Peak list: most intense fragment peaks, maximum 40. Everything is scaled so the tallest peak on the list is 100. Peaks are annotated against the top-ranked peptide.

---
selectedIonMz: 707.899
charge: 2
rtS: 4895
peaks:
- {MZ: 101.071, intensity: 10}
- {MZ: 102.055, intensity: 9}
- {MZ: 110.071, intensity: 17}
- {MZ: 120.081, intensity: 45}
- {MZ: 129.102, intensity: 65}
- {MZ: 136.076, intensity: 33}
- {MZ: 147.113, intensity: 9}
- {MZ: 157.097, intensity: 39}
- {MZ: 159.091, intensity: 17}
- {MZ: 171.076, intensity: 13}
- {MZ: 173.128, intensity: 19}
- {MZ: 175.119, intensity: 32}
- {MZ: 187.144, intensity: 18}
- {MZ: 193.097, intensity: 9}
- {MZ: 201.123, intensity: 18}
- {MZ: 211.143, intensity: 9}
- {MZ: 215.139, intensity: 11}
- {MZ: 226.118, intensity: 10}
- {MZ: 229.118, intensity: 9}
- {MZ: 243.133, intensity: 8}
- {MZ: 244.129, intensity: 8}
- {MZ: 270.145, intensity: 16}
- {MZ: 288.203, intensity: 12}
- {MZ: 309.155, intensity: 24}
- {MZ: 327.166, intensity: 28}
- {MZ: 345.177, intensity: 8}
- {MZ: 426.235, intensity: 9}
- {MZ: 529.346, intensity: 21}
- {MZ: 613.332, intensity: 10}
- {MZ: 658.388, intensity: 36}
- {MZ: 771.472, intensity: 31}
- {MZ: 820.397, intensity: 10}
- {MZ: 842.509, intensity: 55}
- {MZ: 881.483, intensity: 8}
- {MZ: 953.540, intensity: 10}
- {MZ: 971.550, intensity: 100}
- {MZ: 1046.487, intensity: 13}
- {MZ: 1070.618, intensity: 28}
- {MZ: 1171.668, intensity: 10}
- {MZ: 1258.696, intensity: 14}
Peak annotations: 101.07 [imm(Q)], 102.06 [imm(E)], 129.10 [a2], 157.10 [b2], 173.13 [int TV-CO], 175.12 [y1], 201.12 [int TV], 215.14 [int IE-CO], 226.12 [b3-H2O], 229.12 [int VE], 243.13 [int IE], 244.13 [b3], 288.20 [y2], 327.17 [b4-H2O], 345.18 [b4], 426.24 [b5-H2O], 529.35 [y4], 658.39 [y5], 771.47 [y6], 842.51 [y7], 953.54 [y8-H2O], 971.55 [y8], 1070.62 [y9], 1171.67 [y10], 1258.70 [y11]
Proposed sequence: GVSTVEAIEQLLR
Confidence: 99%
Mods: none
Calculated monoisotopic mass: 1413.7827 Da
Matched intensity: 70%
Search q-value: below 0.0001
From protein: RE68649p (Dmel\CG14966, Q9VZT2)
Neutral mass: 1413.783 Da
Order taken from the database: G1-V2, Q10-L11

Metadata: The biological material was derived from Drosophila melanogaster. Protein cleavage by trypsin. The peptide ions were fragmented by HCD; the mass spectrometer was Q Exactive.